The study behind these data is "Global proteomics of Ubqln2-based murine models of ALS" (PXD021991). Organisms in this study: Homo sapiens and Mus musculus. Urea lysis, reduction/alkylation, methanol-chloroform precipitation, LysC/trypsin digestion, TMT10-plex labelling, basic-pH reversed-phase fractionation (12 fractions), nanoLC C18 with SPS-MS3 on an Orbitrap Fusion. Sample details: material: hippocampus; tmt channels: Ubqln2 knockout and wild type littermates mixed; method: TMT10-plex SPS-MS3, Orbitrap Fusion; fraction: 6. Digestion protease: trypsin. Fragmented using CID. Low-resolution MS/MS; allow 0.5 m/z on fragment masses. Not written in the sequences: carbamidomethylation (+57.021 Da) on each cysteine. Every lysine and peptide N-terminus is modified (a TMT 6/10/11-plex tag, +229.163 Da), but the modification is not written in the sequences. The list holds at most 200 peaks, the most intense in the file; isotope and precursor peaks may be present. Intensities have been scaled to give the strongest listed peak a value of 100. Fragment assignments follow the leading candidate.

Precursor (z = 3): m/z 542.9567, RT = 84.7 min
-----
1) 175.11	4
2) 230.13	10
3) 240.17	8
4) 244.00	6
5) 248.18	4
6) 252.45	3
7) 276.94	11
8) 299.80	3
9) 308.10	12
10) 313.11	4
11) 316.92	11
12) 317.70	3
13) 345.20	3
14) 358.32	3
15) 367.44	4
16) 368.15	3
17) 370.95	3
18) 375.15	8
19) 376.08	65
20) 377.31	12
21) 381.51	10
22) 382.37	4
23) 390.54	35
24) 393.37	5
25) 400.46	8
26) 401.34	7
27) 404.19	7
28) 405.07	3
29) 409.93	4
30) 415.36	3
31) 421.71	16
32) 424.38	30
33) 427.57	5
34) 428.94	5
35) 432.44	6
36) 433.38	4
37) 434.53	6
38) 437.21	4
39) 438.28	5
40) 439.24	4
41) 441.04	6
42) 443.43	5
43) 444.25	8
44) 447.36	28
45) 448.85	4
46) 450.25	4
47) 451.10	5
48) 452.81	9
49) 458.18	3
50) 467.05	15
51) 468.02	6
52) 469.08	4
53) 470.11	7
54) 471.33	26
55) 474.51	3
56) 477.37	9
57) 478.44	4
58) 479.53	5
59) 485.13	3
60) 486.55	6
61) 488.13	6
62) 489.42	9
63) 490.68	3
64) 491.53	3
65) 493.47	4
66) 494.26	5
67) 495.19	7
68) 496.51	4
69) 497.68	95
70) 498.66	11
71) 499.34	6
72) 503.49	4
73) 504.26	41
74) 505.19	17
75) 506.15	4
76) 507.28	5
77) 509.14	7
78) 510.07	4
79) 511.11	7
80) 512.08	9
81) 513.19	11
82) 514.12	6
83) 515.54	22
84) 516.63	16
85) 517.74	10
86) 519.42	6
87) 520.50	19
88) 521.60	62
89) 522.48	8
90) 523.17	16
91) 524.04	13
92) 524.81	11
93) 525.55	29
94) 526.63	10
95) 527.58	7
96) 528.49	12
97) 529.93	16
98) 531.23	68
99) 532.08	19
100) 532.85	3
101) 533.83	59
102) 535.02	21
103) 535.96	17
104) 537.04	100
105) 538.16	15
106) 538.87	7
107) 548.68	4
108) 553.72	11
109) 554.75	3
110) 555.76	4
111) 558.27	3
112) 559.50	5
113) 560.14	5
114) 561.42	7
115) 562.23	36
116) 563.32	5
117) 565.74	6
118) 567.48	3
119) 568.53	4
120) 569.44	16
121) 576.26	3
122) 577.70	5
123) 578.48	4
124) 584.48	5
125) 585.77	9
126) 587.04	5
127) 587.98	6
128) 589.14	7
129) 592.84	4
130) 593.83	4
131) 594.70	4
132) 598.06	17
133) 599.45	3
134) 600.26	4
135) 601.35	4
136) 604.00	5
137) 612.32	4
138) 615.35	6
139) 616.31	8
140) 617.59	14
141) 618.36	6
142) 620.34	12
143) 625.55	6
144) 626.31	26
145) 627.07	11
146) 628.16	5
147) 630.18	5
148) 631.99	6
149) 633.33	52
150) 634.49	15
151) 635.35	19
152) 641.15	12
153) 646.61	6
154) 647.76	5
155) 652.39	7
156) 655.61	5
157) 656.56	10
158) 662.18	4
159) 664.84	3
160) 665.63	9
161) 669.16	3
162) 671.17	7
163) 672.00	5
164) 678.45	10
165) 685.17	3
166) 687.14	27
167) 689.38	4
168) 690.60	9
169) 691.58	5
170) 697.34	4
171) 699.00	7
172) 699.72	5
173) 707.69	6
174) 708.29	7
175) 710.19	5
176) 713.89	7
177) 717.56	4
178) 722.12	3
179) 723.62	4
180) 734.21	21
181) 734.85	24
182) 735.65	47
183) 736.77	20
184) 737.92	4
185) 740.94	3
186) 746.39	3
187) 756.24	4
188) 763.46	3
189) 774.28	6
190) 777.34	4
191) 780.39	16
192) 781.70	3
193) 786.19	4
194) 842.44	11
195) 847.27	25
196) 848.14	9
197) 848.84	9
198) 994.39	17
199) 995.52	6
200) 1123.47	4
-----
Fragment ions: 376.08 = y1 | 504.26 = y2 | 633.33 = y3 | 780.39 = y4 | 390.54 = y4++ | 447.36 = y5++ | 635.35 = y8++ | 620.34 = b3 | 734.21 = b4 | 847.27 = b5 | 424.38 = b5++ | 994.39 = b6 | 497.68 = b6++ | 1123.47 = b7 | 562.23 = b7++ | 626.31 = b8++ or y8-H2O++ | 537.04 = precursor-H2O+++ | 505.19 = y2 isotope | 634.49 = y3 isotope | 848.14 = b5 isotope | 995.52 = b6 isotope
Peptide call: QDFNLM(+15.99)EQK - 0.99
Formula: C65[13C]8H117N15[15N]2O22S; Error: -0.4 ppm; Explained intensity: 31%; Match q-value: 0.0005; Order not shown by the fragments: D2-F3